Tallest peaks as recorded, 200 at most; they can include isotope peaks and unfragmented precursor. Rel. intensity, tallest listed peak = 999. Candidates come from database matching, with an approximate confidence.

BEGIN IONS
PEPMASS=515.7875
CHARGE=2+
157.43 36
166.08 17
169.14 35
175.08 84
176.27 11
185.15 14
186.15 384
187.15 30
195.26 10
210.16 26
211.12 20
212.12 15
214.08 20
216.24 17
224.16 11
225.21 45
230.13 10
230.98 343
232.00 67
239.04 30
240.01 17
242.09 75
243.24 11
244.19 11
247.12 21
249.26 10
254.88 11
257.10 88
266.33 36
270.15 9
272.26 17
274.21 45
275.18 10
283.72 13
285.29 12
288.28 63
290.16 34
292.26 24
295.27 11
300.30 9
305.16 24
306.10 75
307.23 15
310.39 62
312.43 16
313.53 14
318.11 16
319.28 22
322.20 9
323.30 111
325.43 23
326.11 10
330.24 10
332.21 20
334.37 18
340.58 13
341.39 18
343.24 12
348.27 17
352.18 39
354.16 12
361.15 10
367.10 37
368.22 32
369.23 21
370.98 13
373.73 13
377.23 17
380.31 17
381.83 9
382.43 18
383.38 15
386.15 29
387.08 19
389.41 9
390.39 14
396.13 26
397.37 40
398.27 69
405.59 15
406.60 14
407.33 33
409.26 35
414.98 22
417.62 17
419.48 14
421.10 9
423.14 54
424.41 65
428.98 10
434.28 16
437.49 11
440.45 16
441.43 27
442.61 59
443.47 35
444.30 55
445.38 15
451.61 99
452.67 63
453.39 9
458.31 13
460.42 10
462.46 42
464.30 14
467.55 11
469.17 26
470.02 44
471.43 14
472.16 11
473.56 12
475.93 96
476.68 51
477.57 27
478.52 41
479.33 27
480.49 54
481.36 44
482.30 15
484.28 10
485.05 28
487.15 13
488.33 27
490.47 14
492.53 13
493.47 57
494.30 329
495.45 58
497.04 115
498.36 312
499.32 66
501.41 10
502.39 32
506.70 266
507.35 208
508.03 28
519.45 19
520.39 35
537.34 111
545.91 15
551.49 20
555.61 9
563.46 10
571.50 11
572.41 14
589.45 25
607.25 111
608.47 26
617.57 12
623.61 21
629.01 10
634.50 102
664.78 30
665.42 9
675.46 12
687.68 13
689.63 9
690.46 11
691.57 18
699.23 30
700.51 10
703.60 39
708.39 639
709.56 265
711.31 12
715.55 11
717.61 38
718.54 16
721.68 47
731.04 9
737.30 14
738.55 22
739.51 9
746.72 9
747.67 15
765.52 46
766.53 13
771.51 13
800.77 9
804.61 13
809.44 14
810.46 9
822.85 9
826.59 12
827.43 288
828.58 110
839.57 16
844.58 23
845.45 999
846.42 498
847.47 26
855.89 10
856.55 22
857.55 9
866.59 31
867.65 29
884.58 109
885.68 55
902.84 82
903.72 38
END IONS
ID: (cam)-KHTLPSYK
Estimated confidence: more likely than not, 75%
Lower-ranked matches: another sequence or form, less likely, 25%
Fragment assignments:
* 494.30 = y4
* 607.25 = y5
* 708.39 = y6
* 845.45 = y7
* 186.15 = b1
* 323.30 = b2
* 537.34 = b4
* 634.50 = b5
* 884.58 = b7
* 827.43 = y7-H2O
* 305.16 = b2-H2O
* 306.10 = b2-NH3
* 520.39 = b4-NH3
* 506.70 = precursor-H2O^2
* 495.45 = y4 isotope
* 709.56 = y6 isotope
* 828.58 = y7-H2O isotope
* 846.42 = y7 isotope
* 885.68 = b7 isotope

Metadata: The sample was sourced from Mus musculus. Sample details: strain: Neuro2A; material: anti-FLAG immunoprecipitate from whole cell extract; extract: anti-FLAG affinity purification, SDS-PAGE. The digesting enzyme was trypsin. Mass spectrometer used: LTQ Orbitrap. Expect fragment mass errors of up to 0.5 m/z.